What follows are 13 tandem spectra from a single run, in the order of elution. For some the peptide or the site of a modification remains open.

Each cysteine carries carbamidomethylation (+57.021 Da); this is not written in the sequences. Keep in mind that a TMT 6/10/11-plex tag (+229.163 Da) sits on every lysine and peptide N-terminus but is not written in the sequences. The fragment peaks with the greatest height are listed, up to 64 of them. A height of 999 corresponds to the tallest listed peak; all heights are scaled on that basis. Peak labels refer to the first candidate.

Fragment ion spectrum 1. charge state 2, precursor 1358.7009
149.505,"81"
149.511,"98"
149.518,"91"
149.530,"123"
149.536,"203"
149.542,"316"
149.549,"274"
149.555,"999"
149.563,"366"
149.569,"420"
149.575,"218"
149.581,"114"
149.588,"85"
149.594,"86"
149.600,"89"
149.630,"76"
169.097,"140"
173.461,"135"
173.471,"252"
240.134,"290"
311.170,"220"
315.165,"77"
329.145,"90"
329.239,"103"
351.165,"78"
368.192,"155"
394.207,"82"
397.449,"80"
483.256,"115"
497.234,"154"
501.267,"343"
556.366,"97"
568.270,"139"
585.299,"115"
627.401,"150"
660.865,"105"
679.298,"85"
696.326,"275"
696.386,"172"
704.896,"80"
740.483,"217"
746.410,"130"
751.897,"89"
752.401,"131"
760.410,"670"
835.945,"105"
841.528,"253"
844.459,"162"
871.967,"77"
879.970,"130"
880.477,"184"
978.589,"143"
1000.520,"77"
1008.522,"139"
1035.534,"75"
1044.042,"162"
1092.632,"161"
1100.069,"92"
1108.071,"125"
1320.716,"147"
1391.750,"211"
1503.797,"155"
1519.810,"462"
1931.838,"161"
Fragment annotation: 760.410 -> b12++, 1519.810 -> b12, 501.267 -> y6, 240.134 -> internal PAA, 841.528 -> b6, 311.170 -> internal PAAA, 740.483 -> b5, 1391.750 -> b11, 880.477 -> b15++ isotope, 1044.042 -> b18++, 844.459 -> b14++, 1092.632 -> b8, 368.192 -> internal AQPA, 497.234 -> internal PAAQE, 627.401 -> b4, 1320.716 -> b10, 978.589 -> b7, 568.270 -> internal PAAQEA, 1008.522 -> b17++, 752.401 -> b12-NH3++ isotope, 879.970 -> b15++, 1108.071 -> b19++, 483.256 -> y6-H2O, 835.945 -> b14-NH3++, 329.239 -> b1, 556.366 -> b3, 329.145 -> internal AQE, 751.897 -> b12-NH3++, 315.165 -> y4-H2O, 1035.534 -> b18-NH3++
Rank 1: VLNALTHNNNAQPAAQEAQPAAATA at M+1
Estimated confidence: 0.99
Modifications: only the fixed ones
Protein: RNA recognition motif-containing protein (CTHT_0044440, G0S940)

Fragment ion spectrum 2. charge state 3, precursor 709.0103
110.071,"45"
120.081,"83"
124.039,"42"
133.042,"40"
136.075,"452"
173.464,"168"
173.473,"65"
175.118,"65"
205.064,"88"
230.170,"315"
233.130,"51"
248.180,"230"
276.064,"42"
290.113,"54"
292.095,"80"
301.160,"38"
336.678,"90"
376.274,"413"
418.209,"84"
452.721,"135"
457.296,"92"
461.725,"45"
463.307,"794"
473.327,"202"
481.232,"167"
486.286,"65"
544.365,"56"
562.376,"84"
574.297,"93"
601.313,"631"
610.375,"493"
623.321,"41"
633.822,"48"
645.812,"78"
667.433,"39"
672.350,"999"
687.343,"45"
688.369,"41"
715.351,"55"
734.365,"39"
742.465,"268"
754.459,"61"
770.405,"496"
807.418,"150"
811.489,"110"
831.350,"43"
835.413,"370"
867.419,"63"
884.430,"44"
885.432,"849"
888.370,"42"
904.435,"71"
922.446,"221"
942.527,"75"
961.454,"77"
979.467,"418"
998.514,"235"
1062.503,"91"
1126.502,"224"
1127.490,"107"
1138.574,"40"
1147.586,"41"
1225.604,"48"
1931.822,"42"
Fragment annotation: 672.350 -> b6, 885.432 -> y5, 463.307 -> y2, 601.313 -> b5, 770.405 -> y4, 610.375 -> y3, 136.075 -> imm. Y, 979.467 -> b9, 376.274 -> y1, 835.413 -> b7, 230.170 -> whole tag, 998.514 -> y6, 1126.502 -> b10, 922.446 -> b8, 807.418 -> a7, 1062.503 -> precursor++, 205.064 -> internal GM[Oxidation], 120.081 -> imm. F, 292.095 -> internal SGM[Oxidation], 961.454 -> b9-H2O, 904.435 -> b8-H2O, 486.286 -> b4, 867.419 -> y5-H2O, 1225.604 -> y9-CH4SO, 687.343 -> precursor-CH4SO+++, 276.064 -> internal DC, 133.042 -> imm. C(cam), 1138.574 -> y8-CH4SO
Rank 1: GAGADAYSGM[Oxidation]IDCFSK at M+1
Estimated confidence: 0.99
Modifications: oxidation on M10
Protein: Putative mitochondrial 2-oxodicarboxylate carrier protein (CTHT_0042330, G0SAH7)

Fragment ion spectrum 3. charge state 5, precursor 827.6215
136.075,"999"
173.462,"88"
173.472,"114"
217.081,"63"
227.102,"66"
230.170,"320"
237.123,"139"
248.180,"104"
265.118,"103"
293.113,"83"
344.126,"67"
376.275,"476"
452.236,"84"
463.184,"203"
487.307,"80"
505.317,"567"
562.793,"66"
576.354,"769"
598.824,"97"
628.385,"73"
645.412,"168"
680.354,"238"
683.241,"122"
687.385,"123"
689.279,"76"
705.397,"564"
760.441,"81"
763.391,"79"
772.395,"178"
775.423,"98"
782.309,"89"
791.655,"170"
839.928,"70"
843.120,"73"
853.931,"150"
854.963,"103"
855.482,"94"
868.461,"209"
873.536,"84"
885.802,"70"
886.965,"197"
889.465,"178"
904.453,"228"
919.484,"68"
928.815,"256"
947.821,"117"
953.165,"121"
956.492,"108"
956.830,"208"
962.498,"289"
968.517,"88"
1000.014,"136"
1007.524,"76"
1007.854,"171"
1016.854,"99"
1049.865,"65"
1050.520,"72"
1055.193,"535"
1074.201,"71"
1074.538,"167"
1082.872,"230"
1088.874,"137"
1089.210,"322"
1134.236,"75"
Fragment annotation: 136.075 -> imm. Y, 576.354 -> y3, 505.317 -> y2, 705.397 -> y4, 1055.193 -> b28+++, 376.275 -> y1, 1089.210 -> b29+++ isotope, 230.170 -> whole tag, 962.498 -> b26+++, 928.815 -> b25+++, 680.354 -> b12++, 904.453 -> b16++, 868.461 -> y5, 772.395 -> b14++, 853.931 -> b15++, 237.123 -> internal YT-CO, 1088.874 -> b29+++, 687.385 -> y4-H2O, 265.118 -> internal YT, 1016.854 -> b27+++, 598.824 -> b11++, 452.236 -> b8++, 293.113 -> internal YE, 487.307 -> y2-H2O, 763.391 -> b14-H2O++, 885.802 -> b24+++, 217.081 -> internal DT
Rank 1: TGGMGGGRPPVYPSYTPPVRPTVTETYDTYEAEK at M+2
Estimated confidence: 0.90
Modifications: only the fixed ones
Protein: Coatomer subunit delta (CTHT_0026330, G0S6I4)

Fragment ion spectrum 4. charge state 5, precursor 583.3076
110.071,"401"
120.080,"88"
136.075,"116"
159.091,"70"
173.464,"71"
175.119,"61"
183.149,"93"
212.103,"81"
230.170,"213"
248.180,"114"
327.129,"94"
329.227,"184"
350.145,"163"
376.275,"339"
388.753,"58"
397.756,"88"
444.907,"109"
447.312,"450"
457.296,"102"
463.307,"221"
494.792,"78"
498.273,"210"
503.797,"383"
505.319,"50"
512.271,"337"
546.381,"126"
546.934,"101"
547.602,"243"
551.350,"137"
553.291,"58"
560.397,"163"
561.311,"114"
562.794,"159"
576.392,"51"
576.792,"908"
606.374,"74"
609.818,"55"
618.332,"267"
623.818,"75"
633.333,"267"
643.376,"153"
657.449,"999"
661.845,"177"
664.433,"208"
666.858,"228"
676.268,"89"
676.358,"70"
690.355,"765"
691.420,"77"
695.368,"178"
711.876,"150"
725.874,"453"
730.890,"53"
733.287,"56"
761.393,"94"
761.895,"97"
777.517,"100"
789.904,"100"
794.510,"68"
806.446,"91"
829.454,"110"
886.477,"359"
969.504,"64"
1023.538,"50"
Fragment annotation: 657.449 -> y4, 576.792 -> b8++, 690.355 -> b11++, 725.874 -> b12++, 447.312 -> y2, 110.071 -> imm. H, 503.797 -> y7++, 886.477 -> b6, 376.275 -> y1, 512.271 -> b7++, 618.332 -> y9++, 633.333 -> b9++, 666.858 -> y10++, 230.170 -> whole tag, 329.227 -> y4++, 695.368 -> y11++, 661.845 -> b10++, 560.397 -> y3, 350.145 -> internal PDH, 643.376 -> b4, 561.311 -> y8++, 829.454 -> b5, 444.907 -> y10+++, 457.296 -> b3, 789.904 -> b14++, 761.895 -> b13++ isotope, 761.393 -> b13++, 327.129 -> internal PND, 676.268 -> internal PNDPDH, 397.756 -> y5++, 212.103 -> internal PN, 494.792 -> y7-H2O++, 159.091 -> imm. W, 794.510 -> y5, 609.818 -> y9-NH3++, 730.890 -> y12++, 1023.538 -> b7
Rank 1: VGAWWGHEIGGAAGPNDPDHPIAK at M+2
Estimated confidence: 0.99
Modifications: only the fixed ones
Protein: lytic cellulose monooxygenase (C4-dehydrogenating) (CTHT_0000930, G0RYX6)

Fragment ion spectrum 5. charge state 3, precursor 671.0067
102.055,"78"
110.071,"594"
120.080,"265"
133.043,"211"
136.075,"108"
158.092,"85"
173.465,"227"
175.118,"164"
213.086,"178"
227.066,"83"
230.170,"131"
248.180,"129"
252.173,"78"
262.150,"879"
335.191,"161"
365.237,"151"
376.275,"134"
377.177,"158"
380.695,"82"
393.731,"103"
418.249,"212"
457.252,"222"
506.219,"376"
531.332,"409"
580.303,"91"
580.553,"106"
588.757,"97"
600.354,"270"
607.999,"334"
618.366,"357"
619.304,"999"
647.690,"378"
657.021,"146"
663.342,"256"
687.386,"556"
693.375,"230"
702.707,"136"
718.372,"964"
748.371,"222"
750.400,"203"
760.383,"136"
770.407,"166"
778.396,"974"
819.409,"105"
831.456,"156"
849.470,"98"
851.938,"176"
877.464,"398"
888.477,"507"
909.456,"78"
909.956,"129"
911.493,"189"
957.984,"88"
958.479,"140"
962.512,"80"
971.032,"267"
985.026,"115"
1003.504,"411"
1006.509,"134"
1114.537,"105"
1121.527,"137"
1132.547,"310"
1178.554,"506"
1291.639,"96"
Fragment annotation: 619.304 -> y5, 778.396 -> b5, 718.372 -> y6, 262.150 -> y2, 888.477 -> y8, 1178.554 -> b9, 1003.504 -> y9, 531.332 -> b3, 877.464 -> b6, 506.219 -> y4, 618.366 -> b4, 1132.547 -> y10, 600.354 -> b4-H2O, 418.249 -> b2, 133.043 -> imm. C(cam), 750.400 -> a5, 175.118 -> y1, 377.177 -> y3, 831.456 -> y7, 1121.527 -> b8, 760.383 -> b5-H2O, 1006.509 -> b7, 230.170 -> whole tag, 1114.537 -> y10-H2O, 849.470 -> a6, 1291.639 -> b10, 158.092 -> y1-NH3, 102.055 -> imm. E
Rank 1: TSISCVEDGLVIEDSR at M+2
Estimated confidence: 0.99
Modifications: only the fixed ones
Protein: Putative actin-related protein (CTHT_0023770, G0S519)

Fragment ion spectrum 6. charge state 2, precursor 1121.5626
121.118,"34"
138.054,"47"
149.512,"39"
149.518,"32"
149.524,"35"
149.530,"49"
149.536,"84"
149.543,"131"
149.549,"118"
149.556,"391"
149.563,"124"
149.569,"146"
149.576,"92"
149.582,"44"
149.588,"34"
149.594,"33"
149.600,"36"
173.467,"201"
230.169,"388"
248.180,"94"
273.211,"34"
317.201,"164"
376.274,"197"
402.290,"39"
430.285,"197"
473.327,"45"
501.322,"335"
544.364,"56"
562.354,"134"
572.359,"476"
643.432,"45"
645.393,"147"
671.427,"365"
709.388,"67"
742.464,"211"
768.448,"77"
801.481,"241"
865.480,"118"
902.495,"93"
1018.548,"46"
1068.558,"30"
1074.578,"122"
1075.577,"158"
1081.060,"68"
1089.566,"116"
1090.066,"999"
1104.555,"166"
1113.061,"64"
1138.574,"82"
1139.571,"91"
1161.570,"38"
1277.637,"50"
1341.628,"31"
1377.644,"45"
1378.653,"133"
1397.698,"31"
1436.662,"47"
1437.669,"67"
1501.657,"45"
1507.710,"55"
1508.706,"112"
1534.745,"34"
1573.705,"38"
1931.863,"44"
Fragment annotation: 572.359 -> b4, 230.169 -> whole tag, 671.427 -> b5, 501.322 -> b3, 801.481 -> y5-CH4SO, 742.464 -> b6, 376.274 -> y1, 430.285 -> b2, 1104.555 -> b9, 317.201 -> b1, 1075.577 -> y8-CH4SO isotope, 645.393 -> y3-CH4SO, 562.354 -> y2, 1074.578 -> y8-CH4SO, 865.480 -> y5, 1089.566 -> precursor-CH4SO++, 902.495 -> b7, 1139.571 -> y8 isotope, 1138.574 -> y8, 1437.669 -> y11-CH4SO isotope, 709.388 -> y3, 544.364 -> a4, 1436.662 -> y11-CH4SO, 1377.644 -> b12, 473.327 -> a3, 643.432 -> a5, 402.290 -> a2, 1161.570 -> b10
Rank 1: SLAAVACSDGTN[Deamidated]GVM[Oxidation]WK
Estimated confidence: 0.98
Modifications: deamidation on N12 and oxidation on M15
Protein: Uncharacterized protein (CTHT_0068470, G0SH28)

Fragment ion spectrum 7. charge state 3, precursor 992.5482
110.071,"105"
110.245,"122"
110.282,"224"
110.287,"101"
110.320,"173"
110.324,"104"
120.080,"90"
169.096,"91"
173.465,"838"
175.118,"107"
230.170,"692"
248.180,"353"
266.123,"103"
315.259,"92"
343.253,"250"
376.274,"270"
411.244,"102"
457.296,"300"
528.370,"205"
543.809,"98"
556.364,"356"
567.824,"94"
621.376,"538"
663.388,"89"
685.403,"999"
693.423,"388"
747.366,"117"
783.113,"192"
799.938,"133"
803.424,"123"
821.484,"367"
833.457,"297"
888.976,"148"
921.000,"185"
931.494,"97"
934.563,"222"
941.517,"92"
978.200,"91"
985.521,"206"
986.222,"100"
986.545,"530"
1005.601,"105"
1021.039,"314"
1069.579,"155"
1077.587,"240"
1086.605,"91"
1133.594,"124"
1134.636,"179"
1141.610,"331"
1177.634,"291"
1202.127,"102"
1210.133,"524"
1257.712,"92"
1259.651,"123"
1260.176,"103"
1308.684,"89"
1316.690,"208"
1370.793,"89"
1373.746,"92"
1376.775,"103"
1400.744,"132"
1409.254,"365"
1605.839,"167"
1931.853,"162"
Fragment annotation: 685.403 -> y11++, 230.170 -> whole tag, 621.376 -> y4, 986.545 -> precursor-NH3+++, 1210.133 -> y20++, 693.423 -> b4, 821.484 -> b5, 556.364 -> b3, 1141.610 -> y19++, 1021.039 -> y17++, 457.296 -> b2, 833.457 -> y6, 1177.634 -> b19++, 376.274 -> y1, 343.253 -> b1, 1077.587 -> y18++, 934.563 -> b6, 1316.690 -> y22++, 985.521 -> y16++, 528.370 -> a3, 921.000 -> y15++, 1134.636 -> b8, 1605.839 -> b12, 1069.579 -> y8-NH3, 799.938 -> y13++, 803.424 -> b12++, 110.071 -> imm. H, 1005.601 -> b7, 266.123 -> internal HQ, 1376.775 -> b10, 411.244 -> b5++, 986.222 -> precursor-H2O+++, 543.809 -> y8++, 567.824 -> b8++, 315.259 -> a1, 1086.605 -> y8
Rank 1: LNVHQIAELENDIGLPRPDSSAK at M+1
Estimated confidence: 0.99
Modifications: only the fixed ones
Protein: Alanine--tRNA ligase (ALA1, G0SF58)

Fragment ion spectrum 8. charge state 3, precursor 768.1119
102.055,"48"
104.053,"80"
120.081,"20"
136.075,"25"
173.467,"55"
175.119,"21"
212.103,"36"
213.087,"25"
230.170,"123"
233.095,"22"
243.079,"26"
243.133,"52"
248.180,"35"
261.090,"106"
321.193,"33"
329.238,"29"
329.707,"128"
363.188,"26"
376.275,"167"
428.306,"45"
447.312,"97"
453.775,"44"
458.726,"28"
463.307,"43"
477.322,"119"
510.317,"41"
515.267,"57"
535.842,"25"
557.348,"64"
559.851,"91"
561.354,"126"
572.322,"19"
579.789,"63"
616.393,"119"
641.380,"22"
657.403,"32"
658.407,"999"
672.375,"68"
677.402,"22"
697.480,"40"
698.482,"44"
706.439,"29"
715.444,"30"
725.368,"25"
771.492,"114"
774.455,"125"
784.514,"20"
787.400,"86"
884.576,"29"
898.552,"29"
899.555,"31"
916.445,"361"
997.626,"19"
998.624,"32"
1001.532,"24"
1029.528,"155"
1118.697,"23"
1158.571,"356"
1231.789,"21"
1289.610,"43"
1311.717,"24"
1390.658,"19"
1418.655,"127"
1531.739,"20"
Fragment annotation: 376.275 -> y1, 774.455 -> y5, 230.170 -> whole tag, 102.055 -> imm. E, 698.482 -> b4 isotope, 463.307 -> y2, 697.480 -> b4, 998.624 -> b8 isotope, 899.555 -> b7 isotope, 898.552 -> b7, 677.402 -> y4, 784.514 -> b5, 997.626 -> b8
Rank 1: LQLISGGVDESVVPDVSK at M+2
Estimated confidence: 0.85
Modifications: only the fixed ones
Protein: SEC7 domain-containing protein (CTHT_0032010, G0S4X5)

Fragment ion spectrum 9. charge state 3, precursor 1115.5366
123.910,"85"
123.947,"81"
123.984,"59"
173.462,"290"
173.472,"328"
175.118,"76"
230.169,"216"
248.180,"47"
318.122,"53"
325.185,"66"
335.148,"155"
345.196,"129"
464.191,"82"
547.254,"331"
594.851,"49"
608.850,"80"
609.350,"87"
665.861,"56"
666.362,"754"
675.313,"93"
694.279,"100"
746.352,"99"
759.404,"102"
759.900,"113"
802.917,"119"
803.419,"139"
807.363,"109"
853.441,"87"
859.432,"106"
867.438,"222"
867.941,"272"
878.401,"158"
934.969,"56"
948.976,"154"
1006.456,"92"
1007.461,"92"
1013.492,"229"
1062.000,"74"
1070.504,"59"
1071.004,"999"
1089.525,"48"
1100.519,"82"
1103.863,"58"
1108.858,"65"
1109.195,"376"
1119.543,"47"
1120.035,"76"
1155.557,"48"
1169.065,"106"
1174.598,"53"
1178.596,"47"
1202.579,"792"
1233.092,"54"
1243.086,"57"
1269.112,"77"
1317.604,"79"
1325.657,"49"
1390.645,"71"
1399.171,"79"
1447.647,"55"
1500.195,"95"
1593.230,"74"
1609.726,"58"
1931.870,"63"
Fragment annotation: 1071.004 -> b14++, 1202.579 -> y10, 666.362 -> b8++, 1109.195 -> precursor-NH3+++, 547.254 -> b3, 867.941 -> b11++ isotope, 1013.492 -> b13++, 867.438 -> b11++, 230.169 -> whole tag, 878.401 -> y7, 335.148 -> y2, 948.976 -> b12++, 803.419 -> b10++ isotope, 345.196 -> b1, 802.917 -> b10++, 759.900 -> b9++ isotope, 807.363 -> y6, 1169.065 -> b16++, 859.432 -> b6, 759.404 -> b9++, 694.279 -> y5, 746.352 -> b5, 675.313 -> b4, 1006.456 -> y8, 1007.461 -> y8 isotope, 609.350 -> b7++ isotope, 464.191 -> y3, 608.850 -> b7++, 1317.604 -> y11, 175.118 -> y1, 1062.000 -> b14-H2O++, 325.185 -> internal PVQ, 1108.858 -> precursor-H2O+++, 1233.092 -> b17++, 318.122 -> y2-NH3
Rank 1: DSDQALKDWSEYEDPVQALTEECR at M+2
Estimated confidence: 0.99
Modifications: only the fixed ones
Protein: Meiotically up-regulated protein Msb1/Mug8 domain-containing protein (CTHT_0057410, G0SCJ0)

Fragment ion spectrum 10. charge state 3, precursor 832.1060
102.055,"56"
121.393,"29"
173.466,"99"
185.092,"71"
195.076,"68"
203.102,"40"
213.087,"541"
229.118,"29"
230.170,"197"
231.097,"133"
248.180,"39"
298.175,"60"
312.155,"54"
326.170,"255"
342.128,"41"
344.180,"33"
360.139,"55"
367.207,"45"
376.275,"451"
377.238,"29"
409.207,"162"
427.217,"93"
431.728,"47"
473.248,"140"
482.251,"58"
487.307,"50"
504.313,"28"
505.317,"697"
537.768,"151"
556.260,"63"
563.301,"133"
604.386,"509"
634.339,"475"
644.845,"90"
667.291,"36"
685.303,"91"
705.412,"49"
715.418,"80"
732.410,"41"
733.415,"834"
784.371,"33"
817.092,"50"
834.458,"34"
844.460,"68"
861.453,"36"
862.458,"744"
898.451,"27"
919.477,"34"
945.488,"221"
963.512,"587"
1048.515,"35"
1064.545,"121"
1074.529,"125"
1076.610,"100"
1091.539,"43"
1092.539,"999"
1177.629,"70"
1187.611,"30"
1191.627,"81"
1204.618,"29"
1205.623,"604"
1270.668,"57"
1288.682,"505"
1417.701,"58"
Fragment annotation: 1092.539 -> b8, 505.317 -> y2, 1205.623 -> b9, 213.087 -> internal PD, 604.386 -> y3, 1288.682 -> y9, 634.339 -> b4, 376.275 -> y1, 326.170 -> internal LPD, 945.488 -> b7-H2O, 230.170 -> whole tag, 231.097 -> internal ET, 563.301 -> b3, 1074.529 -> b8-H2O, 1064.545 -> a8, 1076.610 -> y7, 427.217 -> internal PDLT, 685.303 -> internal PDLTEE, 644.845 -> y9++, 1191.627 -> y8, 715.418 -> y4-H2O, 185.092 -> internal PD-CO, 1177.629 -> a9, 844.460 -> y5-H2O, 556.260 -> internal PDLTE, 1417.701 -> b11, 1270.668 -> y9-H2O, 102.055 -> imm. E, 360.139 -> internal ETE, 487.307 -> y2-H2O, 342.128 -> internal ETE-H2O, 203.102 -> internal ET-CO, 344.180 -> internal TEL, 1187.611 -> b9-H2O, 377.238 -> b1, 229.118 -> internal VE
Rank 1: FGEAVETELPDLTEEVEK at M+1
Estimated confidence: 0.99
Modifications: only the fixed ones
Protein: Indoleamine 2,3-dioxygenase-like protein (CTHT_0051700, G0SDG5)

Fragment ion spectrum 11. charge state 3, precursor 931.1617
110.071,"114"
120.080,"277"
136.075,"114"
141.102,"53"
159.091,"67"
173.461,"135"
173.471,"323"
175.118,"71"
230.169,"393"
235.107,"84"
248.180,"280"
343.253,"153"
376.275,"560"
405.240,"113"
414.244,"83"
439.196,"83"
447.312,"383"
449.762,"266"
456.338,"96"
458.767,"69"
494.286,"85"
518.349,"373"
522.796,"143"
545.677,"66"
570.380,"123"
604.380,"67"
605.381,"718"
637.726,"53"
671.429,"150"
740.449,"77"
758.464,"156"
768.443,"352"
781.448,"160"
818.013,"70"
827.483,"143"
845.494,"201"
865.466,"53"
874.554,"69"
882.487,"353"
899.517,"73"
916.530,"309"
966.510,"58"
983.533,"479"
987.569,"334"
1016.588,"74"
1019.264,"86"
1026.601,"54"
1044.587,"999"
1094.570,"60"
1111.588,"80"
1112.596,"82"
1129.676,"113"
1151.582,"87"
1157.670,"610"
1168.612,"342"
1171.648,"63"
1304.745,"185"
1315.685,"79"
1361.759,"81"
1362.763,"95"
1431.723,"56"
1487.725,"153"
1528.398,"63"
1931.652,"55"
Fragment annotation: 1044.587 -> b9, 605.381 -> y4, 1157.670 -> b10, 376.275 -> y1, 983.533 -> y7, 230.169 -> whole tag, 447.312 -> y2, 518.349 -> y3, 882.487 -> y6, 768.443 -> y5, 1168.612 -> y9, 987.569 -> b8, 916.530 -> b7, 120.080 -> imm. F, 845.494 -> b6, 1304.745 -> b11, 758.464 -> b5, 1487.725 -> y12, 343.253 -> b1, 671.429 -> b4, 827.483 -> b6-H2O, 570.380 -> b3, 136.075 -> imm. Y, 1129.676 -> a10, 456.338 -> b2, 1362.763 -> b12 isotope, 1151.582 -> y9-NH3, 1112.596 -> y8 isotope, 1361.759 -> b12, 1111.588 -> y8, 1315.685 -> y10, 740.449 -> b5-H2O, 1016.588 -> a9, 1094.570 -> y8-NH3, 966.510 -> y7-NH3, 865.466 -> y6-NH3
Rank 1: IINTSSAAGLFGN[Deamidated]FGQTNYSAAK
Estimated confidence: 0.65
Not ruled out: IINTSSAAGLFGNFGQTNYSAAK at M+1 (confidence 0.25)
Either deamidation, or the instrument picked a heavier isotope.
Protein: Peroxisomal hydratase-dehydrogenase-epimerase (CTHT_0039010, G0S3V4)

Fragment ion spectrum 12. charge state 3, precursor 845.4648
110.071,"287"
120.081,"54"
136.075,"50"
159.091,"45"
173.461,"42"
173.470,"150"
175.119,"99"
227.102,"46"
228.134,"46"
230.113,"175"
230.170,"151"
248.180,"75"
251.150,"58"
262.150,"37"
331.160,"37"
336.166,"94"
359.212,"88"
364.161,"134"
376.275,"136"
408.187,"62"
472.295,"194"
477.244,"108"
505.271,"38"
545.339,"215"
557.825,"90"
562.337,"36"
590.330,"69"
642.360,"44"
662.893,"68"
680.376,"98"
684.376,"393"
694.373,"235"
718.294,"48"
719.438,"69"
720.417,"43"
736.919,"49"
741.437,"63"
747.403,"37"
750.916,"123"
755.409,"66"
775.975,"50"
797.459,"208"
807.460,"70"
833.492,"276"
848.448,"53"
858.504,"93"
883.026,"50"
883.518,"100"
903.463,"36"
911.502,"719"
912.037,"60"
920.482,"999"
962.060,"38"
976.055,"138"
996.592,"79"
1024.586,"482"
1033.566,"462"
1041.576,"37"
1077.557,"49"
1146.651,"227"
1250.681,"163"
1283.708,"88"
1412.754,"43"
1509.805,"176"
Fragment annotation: 920.482 -> y8, 911.502 -> b6, 1024.586 -> b7, 1033.566 -> y9, 684.376 -> b4, 110.071 -> imm. H, 694.373 -> b10++, 1146.651 -> y10, 545.339 -> y5, 797.459 -> b5, 472.295 -> b2, 1509.805 -> y13, 1250.681 -> b9, 230.170 -> whole tag, 364.161 -> internal PEH, 750.916 -> b11++, 477.244 -> internal IPEH, 175.119 -> y1, 359.212 -> b1, 1283.708 -> y11, 996.592 -> a7, 807.460 -> b12++, 590.330 -> internal PEHLL, 755.409 -> y13++, 251.150 -> internal HL, 136.075 -> imm. Y, 228.134 -> internal IN, 227.102 -> internal PE, 642.360 -> y11++, 1412.754 -> y12, 903.463 -> y8-NH3
Rank 1: ELPDINIPEHLLPYDLSVAR at M+1
Estimated confidence: 0.99
Modifications: only the fixed ones
Protein: Chitin synthase-like protein (CTHT_0049020, G0SB61)

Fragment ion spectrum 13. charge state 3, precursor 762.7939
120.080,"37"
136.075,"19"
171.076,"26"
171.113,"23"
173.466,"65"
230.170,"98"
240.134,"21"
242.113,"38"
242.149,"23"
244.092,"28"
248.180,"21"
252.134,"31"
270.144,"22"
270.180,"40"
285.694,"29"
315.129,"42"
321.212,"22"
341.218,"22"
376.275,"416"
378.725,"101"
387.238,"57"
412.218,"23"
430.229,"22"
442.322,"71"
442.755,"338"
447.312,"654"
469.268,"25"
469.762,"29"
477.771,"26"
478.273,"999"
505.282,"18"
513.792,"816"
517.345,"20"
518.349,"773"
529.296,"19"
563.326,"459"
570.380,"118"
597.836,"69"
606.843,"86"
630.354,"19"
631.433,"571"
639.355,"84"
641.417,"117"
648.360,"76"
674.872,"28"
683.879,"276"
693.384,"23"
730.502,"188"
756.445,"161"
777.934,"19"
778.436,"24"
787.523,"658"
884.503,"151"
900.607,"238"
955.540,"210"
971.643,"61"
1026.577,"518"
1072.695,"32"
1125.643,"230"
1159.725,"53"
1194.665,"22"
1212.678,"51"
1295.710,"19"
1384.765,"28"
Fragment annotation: 518.349 -> y3, 787.523 -> y6, 447.312 -> y2, 631.433 -> y4, 1026.577 -> b8, 376.275 -> y1, 900.607 -> y7, 1125.643 -> b9, 955.540 -> b7, 730.502 -> y5, 756.445 -> b5, 884.503 -> b6, 570.380 -> b3, 641.417 -> b4, 230.170 -> whole tag, 442.322 -> b2, 971.643 -> y8, 1159.725 -> y10, 1212.678 -> b10, 315.129 -> internal QAD, 270.180 -> internal IGV, 1072.695 -> y9, 244.092 -> internal DQ, 1384.765 -> b12, 242.149 -> internal AAV, 171.113 -> internal AV, 341.218 -> internal AIGV, 1194.665 -> b10-H2O, 1295.710 -> b11-H2O
Rank 1: LVQADQAAVSTAIGVLAAK at M+2
Estimated confidence: 0.99
Modifications: only the fixed ones
Protein: Ribosomal protein L19 (CTHT_0047080, G0S9T3)

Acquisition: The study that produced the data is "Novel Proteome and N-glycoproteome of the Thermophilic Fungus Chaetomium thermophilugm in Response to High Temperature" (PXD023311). Sample species: Thermochaetoides thermophila. Sample details: strain: CGMCC 3.17990; material: mycelium; medium: CCM medium; time: 3 days growth; temperature: 30, 50 and 55 °C mixed in one TMT set; fraction: 3. Cleaved with trypsin. Measured on Q Exactive Plus (HCD).